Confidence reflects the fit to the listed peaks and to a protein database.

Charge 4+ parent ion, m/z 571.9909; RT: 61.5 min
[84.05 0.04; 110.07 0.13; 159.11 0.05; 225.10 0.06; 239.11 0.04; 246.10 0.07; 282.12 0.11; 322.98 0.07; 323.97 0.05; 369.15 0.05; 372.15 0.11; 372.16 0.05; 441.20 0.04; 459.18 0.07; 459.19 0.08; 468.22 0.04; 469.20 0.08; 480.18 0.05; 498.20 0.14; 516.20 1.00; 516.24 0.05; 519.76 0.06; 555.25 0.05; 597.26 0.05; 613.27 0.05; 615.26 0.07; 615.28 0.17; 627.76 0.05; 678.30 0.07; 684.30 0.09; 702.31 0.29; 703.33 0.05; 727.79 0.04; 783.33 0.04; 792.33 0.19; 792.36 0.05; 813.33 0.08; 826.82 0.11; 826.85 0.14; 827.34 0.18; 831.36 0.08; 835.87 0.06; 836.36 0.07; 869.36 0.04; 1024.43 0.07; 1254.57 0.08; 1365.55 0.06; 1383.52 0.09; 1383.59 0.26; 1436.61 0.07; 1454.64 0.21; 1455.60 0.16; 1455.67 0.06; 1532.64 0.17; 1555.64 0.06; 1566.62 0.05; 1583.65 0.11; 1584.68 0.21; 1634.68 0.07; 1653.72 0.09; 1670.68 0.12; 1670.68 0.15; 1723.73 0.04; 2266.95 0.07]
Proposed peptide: TEHTHSH[+57.0215]HTEEAESVGSHSE
Estimated confidence: 0.20
Close rivals: TEHTH[+57.0215]SHHTEEAESVGSHSE (0.20); [+57.0215]-TEHTHSHHTEEAESVGSHSE (0.15); TEHTHSHH[+57.0215]TEEAESVGSHSE (0.10)
Localization is not certain.
Labelled peaks (best match):
[84.05 0.04 (n/a); 110.07 0.13 (immonium H); 159.11 0.05 (n/a); 225.10 0.06 (internal HS); 239.11 0.04 (internal HT); 246.10 0.07 (n/a); 282.12 0.11 (internal SH[+57.0215]); 322.98 0.07 (n/a); 323.97 0.05 (n/a); 369.15 0.05 (internal GSHS); 372.15 0.11 (y3+); 372.16 0.05 (n/a); 441.20 0.04 (n/a); 459.18 0.07 (y4+); 459.19 0.08 (n/a); 468.22 0.04 (n/a); 469.20 0.08 (b4+); 480.18 0.05 (n/a); 498.20 0.14 (y5-H2O+); 516.20 1.00 (y5+); 516.24 0.05 (n/a); 519.76 0.06 (n/a); 555.25 0.05 (n/a); 597.26 0.05 (y6-H2O+); 613.27 0.05 (n/a); 615.26 0.07 (n/a); 615.28 0.17 (y6+); 627.76 0.05 (b10++); 678.30 0.07 (n/a); 684.30 0.09 (b18+++); 702.31 0.29 (y7+); 703.33 0.05 (n/a); 727.79 0.04 (b12++); 783.33 0.04 (b13-H2O++); 792.33 0.19 (b13++); 792.36 0.05 (n/a); 813.33 0.08 (y8-H2O+); 826.82 0.11 (n/a); 826.85 0.14 (b14-H2O++); 827.34 0.18 (b14-H2O++ isotope); 831.36 0.08 (y8+); 835.87 0.06 (b14++); 836.36 0.07 (b14++ isotope); 869.36 0.04 (b7-H2O+); 1024.43 0.07 (b8+); 1254.57 0.08 (b10+); 1365.55 0.06 (b11-H2O+); 1383.52 0.09 (n/a); 1383.59 0.26 (b11+); 1436.61 0.07 (b12-H2O+); 1454.64 0.21 (b12+); 1455.60 0.16 (n/a); 1455.67 0.06 (n/a); 1532.64 0.17 (n/a); 1555.64 0.06 (a13+); 1566.62 0.05 (n/a); 1583.65 0.11 (b13+); 1584.68 0.21 (n/a); 1634.68 0.07 (n/a); 1653.72 0.09 (n/a); 1670.68 0.12 (b14+); 1670.68 0.15 (n/a); 1723.73 0.04 (n/a); 2266.95 0.07 (n/a)]

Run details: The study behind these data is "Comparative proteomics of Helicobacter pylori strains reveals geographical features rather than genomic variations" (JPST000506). Recorded for this sample: organism: Helicobacter pylori. The protease used was trypsin.